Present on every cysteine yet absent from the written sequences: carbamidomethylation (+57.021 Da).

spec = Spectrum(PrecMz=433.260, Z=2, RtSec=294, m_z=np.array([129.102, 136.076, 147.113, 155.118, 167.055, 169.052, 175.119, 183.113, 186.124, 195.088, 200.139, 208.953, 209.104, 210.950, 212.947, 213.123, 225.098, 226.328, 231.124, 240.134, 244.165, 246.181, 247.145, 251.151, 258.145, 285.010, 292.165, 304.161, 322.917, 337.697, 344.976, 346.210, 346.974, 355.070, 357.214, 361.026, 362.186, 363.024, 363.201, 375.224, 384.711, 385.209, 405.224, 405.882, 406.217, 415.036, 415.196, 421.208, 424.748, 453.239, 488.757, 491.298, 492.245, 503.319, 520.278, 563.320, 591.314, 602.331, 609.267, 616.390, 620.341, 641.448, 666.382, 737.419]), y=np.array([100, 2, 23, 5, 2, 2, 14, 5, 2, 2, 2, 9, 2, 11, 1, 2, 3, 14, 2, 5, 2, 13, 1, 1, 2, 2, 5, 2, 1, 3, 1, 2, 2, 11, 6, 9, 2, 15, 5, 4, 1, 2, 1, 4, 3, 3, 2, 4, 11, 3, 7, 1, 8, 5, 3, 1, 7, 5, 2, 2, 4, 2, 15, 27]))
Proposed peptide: KAYKEVK (very strong)
Modifications: none
Chemical formula: C40H68N10O11
Monoisotopic mass: 864.5069 Da
Bonds covered: 6 of 6
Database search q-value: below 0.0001
Precursor neutral mass: 864.505 Da
Interpreted peaks: 147.113: y(1), 246.181: y(2), 375.224: y(3), 503.319: y(4), 666.382: y(5), 737.419: y(6), 200.139: b(2), 363.201: b(3), 491.298: b(4), 620.341: b(5), 129.102: y(1)-H2O, 357.214: y(3)-H2O, 183.113: b(2)-NH3, 602.331: b(5)-H2O, 424.748: precursor-NH3(2+), 421.208: YKE internal, 492.245: AYKE internal, 520.278: YKEV internal, 136.076: immonium Y

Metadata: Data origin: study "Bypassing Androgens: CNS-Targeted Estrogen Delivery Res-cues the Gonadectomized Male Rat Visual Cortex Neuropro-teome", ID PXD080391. The biological material was derived from Rattus norvegicus. Recorded for this sample: strain: Brown Norway; material: visual cortex. Digestion enzyme: trypsin. The spectra were recorded on Orbitrap Exploris 480.